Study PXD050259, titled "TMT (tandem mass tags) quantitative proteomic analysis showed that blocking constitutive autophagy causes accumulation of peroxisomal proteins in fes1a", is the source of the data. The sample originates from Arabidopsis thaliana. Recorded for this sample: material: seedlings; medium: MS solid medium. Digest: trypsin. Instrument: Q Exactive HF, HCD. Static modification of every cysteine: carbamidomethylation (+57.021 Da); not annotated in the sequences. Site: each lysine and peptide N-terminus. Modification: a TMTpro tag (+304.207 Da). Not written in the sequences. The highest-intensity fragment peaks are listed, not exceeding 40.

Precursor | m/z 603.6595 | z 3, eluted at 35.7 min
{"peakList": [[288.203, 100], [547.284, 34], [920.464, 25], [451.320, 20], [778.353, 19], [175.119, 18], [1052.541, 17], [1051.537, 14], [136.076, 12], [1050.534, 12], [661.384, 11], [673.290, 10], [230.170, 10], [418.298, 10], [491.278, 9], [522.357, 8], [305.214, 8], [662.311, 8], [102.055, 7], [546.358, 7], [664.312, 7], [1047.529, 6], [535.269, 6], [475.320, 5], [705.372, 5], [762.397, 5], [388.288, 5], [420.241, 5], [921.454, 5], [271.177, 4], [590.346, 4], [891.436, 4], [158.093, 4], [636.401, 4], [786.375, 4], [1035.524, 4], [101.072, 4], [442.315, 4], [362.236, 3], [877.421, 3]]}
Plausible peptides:
- GIDDGEQGPNAK - 90%
Mods: only the fixed ones | Molecular formula: C64[13C]14H127N17[15N]4O27 | Theoretical neutral mass: 1807.9561 Da | Matched intensity: 17% | Measured neutral mass: 1807.957 Da
Annotated peaks:
101.072 imm Q
102.055 imm E
305.214 tag ion
362.236 b1
451.320 y1
475.320 b2
522.357 y2
590.346 b3
636.401 y3
705.372 b4
762.397 b5
891.436 b6